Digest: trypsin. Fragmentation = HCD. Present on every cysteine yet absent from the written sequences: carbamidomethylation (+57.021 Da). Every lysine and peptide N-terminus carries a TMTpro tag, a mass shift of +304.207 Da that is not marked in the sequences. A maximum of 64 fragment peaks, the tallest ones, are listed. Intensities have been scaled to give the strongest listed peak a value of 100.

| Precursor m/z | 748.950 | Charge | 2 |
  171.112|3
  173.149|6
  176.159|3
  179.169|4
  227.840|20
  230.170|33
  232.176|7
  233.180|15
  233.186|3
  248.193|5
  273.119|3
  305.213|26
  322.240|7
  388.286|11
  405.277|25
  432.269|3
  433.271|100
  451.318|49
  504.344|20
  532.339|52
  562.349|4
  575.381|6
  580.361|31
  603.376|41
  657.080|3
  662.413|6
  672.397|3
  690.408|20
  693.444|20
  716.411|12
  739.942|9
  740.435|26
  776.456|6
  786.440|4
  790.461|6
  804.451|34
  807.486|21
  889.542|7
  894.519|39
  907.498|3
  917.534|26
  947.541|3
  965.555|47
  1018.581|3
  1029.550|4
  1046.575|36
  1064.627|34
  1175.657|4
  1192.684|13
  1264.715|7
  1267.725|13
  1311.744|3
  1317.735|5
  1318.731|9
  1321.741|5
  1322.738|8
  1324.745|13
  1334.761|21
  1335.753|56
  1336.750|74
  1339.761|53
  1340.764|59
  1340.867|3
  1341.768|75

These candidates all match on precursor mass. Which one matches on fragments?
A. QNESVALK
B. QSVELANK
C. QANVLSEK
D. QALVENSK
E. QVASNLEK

E: QVASNLEK. Matched b and y fragment ions: 4 for A, 4 for B, 6 for C, 4 for D and 14 for E.

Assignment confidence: 99%
Identified fragments:
m/z 171.112: internal VA
m/z 273.119: internal ASN
m/z 305.213: tag ion
m/z 405.277: a_1
m/z 433.271: b_1
m/z 451.318: y_1
m/z 504.344: a_2
m/z 532.339: b_2
m/z 562.349: y_2-H2O
m/z 575.381: a_3
m/z 580.361: y_2
m/z 603.376: b_3
m/z 662.413: a_4
m/z 672.397: b_4-H2O
m/z 690.408: b_4
m/z 693.444: y_3
m/z 739.942: p-H2O^2
m/z 740.435: p-NH3^2
m/z 776.456: a_5
m/z 786.440: b_5-H2O
m/z 790.461: y_4-NH3
m/z 804.451: b_5
m/z 807.486: y_4
m/z 889.542: a_6
m/z 894.519: y_5
m/z 917.534: b_6
m/z 947.541: y_6-H2O
m/z 965.555: y_6
m/z 1018.581: a_7
m/z 1029.550: b_7-NH3
m/z 1046.575: b_7
m/z 1064.627: y_7